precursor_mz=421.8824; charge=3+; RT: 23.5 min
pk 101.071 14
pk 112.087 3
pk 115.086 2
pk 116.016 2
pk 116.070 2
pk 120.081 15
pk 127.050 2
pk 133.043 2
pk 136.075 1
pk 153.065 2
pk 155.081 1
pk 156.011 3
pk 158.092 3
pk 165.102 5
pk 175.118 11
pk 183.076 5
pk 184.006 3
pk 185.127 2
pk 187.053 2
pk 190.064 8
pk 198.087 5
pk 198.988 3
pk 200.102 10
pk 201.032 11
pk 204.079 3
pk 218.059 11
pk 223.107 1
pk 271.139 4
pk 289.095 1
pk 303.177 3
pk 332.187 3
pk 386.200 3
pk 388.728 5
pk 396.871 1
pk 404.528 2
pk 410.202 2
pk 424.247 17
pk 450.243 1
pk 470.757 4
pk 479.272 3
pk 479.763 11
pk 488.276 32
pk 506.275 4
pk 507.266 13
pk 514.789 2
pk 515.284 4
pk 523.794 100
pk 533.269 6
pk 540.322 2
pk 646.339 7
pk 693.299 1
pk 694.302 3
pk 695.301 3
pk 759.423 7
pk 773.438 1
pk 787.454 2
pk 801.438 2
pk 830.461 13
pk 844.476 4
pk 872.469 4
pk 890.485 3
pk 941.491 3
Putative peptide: GC(+57.02)AQALRGFGAR
Assignment confidence: 99%
Formula: C52H86N20O15S
Calculated monoisotopic mass: 1262.6302 Da
Error: -3.8 ppm
Matched intensity: 74%
Backbone bonds with an ion: 9 of 11
Protein match: Adenosylhomocysteinase (AHCY, P23526)
Species: Homo sapiens
Neutral mass: 1262.625 Da
Explained peaks: [(101.07, "Imm-Q"), (112.09, "Imm-R-NH3"), (120.08, "Imm-F"), (133.04, "Imm-C(cam)"), (158.09, "y1-NH3"), (175.12, "y1"), (185.13, "int AL"), (190.06, "a2"), (200.10, "int AQ"), (218.06, "b2"), (271.14, "int AQA"), (289.10, "b3"), (303.18, "y3"), (332.19, "y6++"), (388.73, "y7++"), (424.25, "y8++"), (450.24, "y4"), (479.76, "y9-NH3++"), (488.28, "y9++"), (507.27, "y5"), (515.28, "y10-NH3++"), (523.79, "y10++"), (646.34, "y6-NH3"), (759.42, "y7-NH3"), (830.46, "y8-NH3")]

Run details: The sample material stems from Homo sapiens. Sample conditions: strain: HEK293; material: cells; extract: total proteome; method: SILAC labelling; fraction: 06. The proteins were cleaved with trypsin. How were the ions fragmented? By HCD.